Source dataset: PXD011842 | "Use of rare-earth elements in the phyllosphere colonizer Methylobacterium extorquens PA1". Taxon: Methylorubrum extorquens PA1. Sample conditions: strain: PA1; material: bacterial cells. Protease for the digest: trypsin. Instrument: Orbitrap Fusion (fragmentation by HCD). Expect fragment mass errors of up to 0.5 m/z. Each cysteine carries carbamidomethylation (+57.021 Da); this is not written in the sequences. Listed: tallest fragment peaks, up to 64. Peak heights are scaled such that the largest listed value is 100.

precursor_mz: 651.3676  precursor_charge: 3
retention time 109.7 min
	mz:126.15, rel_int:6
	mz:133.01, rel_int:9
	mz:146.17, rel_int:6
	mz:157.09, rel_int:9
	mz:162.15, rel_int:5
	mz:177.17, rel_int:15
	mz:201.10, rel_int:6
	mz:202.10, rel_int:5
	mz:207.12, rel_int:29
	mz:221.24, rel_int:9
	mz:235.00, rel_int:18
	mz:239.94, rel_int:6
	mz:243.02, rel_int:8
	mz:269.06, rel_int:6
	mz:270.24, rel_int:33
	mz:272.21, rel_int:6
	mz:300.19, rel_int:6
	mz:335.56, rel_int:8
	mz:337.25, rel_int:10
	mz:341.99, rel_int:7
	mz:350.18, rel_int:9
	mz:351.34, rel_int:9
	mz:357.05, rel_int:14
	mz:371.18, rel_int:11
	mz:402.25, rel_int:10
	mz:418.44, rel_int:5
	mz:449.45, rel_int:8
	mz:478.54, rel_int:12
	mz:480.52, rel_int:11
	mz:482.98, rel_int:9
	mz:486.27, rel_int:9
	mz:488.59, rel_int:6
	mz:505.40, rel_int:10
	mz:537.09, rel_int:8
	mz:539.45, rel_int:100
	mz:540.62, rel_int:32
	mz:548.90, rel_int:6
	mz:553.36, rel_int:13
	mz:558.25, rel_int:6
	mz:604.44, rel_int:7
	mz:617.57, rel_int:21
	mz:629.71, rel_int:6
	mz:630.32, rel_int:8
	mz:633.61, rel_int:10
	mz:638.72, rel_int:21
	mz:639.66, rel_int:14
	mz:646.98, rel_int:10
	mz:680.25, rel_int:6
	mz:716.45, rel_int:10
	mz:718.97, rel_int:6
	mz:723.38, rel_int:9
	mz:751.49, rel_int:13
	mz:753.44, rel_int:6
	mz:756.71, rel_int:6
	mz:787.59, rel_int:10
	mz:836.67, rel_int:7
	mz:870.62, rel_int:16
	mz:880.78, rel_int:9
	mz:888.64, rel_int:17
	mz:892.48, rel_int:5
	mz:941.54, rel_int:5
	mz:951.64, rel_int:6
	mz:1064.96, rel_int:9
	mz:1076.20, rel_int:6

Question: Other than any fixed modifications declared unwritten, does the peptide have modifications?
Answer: The answer is no.

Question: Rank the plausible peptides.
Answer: SFDPGIVATLAEIVPGLPR
Confidence: 99%

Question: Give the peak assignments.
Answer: 539.45 -> y5; 270.24 -> y5^2; 540.62 -> y5 iso1; 207.12 -> a2; 617.57 -> b6; 638.72 -> y6; 888.64 -> b9; 870.62 -> b9-H2O; 751.49 -> y7; 716.45 -> b7; 787.59 -> b8; 486.27 -> b5-H2O; 1064.96 -> y10; 880.78 -> y8 or b18-H2O^2; 350.18 -> b3; 537.09 -> b11^2; 951.64 -> y9; 272.21 -> y2

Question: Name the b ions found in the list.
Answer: b3, b6, b7, b8, b9 and b11.

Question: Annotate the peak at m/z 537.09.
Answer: Identity of m/z 537.09: b11^2 - the first 11 residues (SFDPGIVATLA), charge 2+.